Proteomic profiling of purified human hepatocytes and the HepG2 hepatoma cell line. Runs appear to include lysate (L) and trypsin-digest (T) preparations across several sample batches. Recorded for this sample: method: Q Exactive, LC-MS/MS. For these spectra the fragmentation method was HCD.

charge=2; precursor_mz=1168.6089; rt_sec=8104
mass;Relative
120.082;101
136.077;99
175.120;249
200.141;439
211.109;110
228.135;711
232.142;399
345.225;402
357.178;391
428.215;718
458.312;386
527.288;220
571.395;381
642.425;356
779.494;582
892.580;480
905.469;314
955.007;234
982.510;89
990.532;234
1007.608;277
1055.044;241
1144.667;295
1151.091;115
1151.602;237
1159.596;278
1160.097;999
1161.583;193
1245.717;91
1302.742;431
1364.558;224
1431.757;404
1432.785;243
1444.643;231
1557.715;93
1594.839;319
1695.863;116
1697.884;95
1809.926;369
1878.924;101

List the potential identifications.
NLEAVNTYEGTHDIHALILGR
Probability: 99%

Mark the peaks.
136.077 immonium Y
175.120 y1
200.141 a2
211.109 b2-NH3
228.135 b2
232.142 y2
345.225 y3
357.178 b3
428.215 b4
458.312 y4
527.288 b5
571.395 y5
642.425 y6
779.494 y7
892.580 y8
905.469 y16²⁺
955.007 y17²⁺
990.532 y18²⁺
1007.608 y9
1055.044 y19²⁺
1144.667 y10
1159.596 precursor-H2O²⁺
1160.097 precursor-NH3²⁺
1245.717 y11
1302.742 y12
1431.757 y13
1444.643 b13
1557.715 b14
1594.839 y14
1695.863 y15
1809.926 y16
1878.924 b17